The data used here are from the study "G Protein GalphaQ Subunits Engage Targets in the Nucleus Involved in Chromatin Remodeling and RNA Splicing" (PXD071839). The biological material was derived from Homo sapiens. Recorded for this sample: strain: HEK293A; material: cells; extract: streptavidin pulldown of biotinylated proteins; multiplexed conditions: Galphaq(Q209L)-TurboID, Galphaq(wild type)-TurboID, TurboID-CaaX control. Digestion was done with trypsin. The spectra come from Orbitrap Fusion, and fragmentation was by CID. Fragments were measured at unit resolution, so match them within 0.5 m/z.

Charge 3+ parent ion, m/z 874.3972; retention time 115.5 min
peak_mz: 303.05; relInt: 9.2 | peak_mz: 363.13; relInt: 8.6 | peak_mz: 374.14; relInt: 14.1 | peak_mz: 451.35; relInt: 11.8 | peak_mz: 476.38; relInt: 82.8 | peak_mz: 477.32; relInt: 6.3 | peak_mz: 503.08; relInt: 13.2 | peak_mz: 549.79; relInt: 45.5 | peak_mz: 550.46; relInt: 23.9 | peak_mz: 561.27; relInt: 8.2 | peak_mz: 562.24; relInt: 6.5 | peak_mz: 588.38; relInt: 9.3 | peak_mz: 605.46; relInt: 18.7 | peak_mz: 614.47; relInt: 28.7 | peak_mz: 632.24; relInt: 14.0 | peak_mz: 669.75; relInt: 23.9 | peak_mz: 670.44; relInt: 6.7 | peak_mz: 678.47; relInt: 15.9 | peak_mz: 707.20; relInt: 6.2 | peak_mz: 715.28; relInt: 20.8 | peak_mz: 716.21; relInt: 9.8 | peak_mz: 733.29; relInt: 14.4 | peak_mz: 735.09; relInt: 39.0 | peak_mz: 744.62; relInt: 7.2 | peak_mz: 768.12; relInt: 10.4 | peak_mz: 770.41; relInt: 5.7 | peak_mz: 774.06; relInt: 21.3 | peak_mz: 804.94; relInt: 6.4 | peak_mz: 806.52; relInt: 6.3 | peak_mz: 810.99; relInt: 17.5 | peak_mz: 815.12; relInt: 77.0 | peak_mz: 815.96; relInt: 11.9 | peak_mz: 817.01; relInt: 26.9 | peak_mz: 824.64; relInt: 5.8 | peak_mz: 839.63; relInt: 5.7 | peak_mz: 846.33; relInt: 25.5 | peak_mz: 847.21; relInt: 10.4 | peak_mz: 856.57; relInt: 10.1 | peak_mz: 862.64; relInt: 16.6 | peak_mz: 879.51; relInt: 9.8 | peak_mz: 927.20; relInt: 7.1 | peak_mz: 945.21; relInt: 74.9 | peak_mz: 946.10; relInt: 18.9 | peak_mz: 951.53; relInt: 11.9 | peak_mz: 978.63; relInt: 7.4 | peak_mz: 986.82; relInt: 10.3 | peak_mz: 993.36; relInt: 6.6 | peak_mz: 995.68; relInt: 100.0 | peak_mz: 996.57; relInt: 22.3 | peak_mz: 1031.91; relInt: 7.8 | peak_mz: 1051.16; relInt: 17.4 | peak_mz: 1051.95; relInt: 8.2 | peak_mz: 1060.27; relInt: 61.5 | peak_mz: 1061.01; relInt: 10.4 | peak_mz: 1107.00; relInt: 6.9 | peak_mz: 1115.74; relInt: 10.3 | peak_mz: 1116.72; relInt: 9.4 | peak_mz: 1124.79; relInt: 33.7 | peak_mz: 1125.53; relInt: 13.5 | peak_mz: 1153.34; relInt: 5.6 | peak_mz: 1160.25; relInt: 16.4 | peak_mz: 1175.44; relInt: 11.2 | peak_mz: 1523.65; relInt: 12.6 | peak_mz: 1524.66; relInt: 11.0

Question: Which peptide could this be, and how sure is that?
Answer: [Acetyl]-MEAEETMEC[Carbamidomethyl]LQEFPEHHK[TMTpro]
Posterior probability: 0.99

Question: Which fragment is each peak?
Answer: {"b2+": 303.05, "y3++": 363.13, "b3+": 374.14, "y1+": 451.35, "y5++": 476.38, "b4+": 503.08, "y6++": 549.79, "y2+": 588.38, "y7++": 614.47, "b5+": 632.24, "y8++": 678.47, "y14+++": 707.20, "b6-H2O+": 715.28, "b6-H2O+ M+1": 716.21, "b6+": 733.29, "y9++": 735.09, "y16+++": 774.06, "y10++": 815.12, "y17+++": 817.01, "b7-H2O+": 846.33, "b7-H2O+ M+1": 847.21, "y11++": 879.51, "y12++": 945.21, "y5+": 951.53, "b8+": 993.36, "y13++": 995.68, "y14-H2O++": 1051.16, "y14++": 1060.27, "y15-H2O++": 1115.74, "y15++": 1124.79, "b9+": 1153.34, "y16++": 1160.25, "b12+": 1523.65, "b12+ M+1": 1524.66}

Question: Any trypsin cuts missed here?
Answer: None present.

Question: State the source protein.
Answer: Zinc finger protein 131 (ZNF131, P52739), residues 1 to 18.

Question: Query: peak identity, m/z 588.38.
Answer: The peak at m/z 588.38 is assigned to y2+, which represents the last 2 residues (HK), charge 1+.

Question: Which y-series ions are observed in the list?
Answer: y1, y2, y3, y5, y6, y7, y8, y9, y10, y11, y12, y13, y14, y15, y16 and y17.